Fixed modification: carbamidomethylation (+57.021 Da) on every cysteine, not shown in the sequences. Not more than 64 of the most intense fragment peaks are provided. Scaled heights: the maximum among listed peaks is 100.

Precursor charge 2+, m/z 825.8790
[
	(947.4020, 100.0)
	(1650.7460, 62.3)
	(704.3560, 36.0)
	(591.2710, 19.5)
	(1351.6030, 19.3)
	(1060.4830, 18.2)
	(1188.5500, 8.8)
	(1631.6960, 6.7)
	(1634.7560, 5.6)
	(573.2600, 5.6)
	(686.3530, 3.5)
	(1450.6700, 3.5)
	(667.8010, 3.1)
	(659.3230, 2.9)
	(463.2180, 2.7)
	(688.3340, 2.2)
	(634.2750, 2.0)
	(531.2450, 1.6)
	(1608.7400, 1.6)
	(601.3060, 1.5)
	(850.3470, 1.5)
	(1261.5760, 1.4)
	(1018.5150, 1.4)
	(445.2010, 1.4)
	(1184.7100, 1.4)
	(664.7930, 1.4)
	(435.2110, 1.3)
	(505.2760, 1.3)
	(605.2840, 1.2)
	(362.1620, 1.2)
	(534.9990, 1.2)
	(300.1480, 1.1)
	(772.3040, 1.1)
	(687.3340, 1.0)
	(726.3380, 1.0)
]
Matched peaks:
| m/z | ion |
|---|---|
| 445.2010 | b4-H2O+ |
| 463.2180 | b4+ |
| 573.2600 | b5-H2O+ |
| 591.2710 | b5+ |
| 634.2750 | y5+ |
| 687.3340 | b6-NH3+ |
| 704.3560 | b6+ |
| 850.3470 | y7+ |
| 947.4020 | y8+ |
| 1060.4830 | y9+ |
| 1188.5500 | y10+ |
| 1351.6030 | y11+ |
| 1450.6700 | y12+ |
| 1650.7460 | parent+ |
Suggested sequence: EAVYQIPTDNEESR - confident
Formula: C69H107N19O28 | Calculated mass: 1649.7533 Da | Cleavages seen: 7 of 13 | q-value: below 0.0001 | Taxon: Periconia digitata | Residues the ladder does not order: E1-A2, T8-D9, N10-R14

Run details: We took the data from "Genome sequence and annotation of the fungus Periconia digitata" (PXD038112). The origin of the sample is Periconia digitata. Digestion enzyme: trypsin. Instrument of acquisition: timsTOF Pro.